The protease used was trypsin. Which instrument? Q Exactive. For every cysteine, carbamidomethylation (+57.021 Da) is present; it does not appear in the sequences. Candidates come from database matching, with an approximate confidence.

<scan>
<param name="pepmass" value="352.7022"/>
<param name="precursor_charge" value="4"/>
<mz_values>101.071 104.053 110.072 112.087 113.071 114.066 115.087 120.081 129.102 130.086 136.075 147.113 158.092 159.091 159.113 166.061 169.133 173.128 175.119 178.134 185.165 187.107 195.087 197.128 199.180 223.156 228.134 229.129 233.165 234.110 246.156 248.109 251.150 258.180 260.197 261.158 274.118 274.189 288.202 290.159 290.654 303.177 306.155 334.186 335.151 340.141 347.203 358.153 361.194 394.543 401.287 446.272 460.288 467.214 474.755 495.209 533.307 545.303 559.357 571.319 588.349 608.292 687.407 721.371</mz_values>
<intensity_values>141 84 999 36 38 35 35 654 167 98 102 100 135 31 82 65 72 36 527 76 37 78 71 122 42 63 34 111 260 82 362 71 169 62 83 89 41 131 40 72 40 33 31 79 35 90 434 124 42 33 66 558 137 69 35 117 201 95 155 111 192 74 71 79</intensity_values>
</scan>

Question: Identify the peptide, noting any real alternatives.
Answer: ILHGYHVQITAR, probability 99%

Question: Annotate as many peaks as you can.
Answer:
101.071	imm(Q)
110.072	imm(H)
112.087	imm(R-17)
136.075	imm(Y)
158.092	y1-17
175.119	y1
195.087	internal-HG
199.180	a2
223.156	internal-LH-28
228.134	internal-VQ
229.129	y2-17
246.156	y2
251.150	internal-LH
347.203	y3
358.153	internal-HGY
361.194	b6(2+)
394.543	y10(3+)
460.288	y4
474.755	b8(2+)
495.209	internal-HGYH
571.319	y5-17
588.349	y5
687.407	y6
721.371	b6

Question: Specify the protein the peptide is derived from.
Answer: Actin binding protein (NCU10073, Q7S016), residues 126 to 137.

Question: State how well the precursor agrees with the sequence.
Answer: The deviation from the calculated m/z of 352.7018 is +1.0 ppm.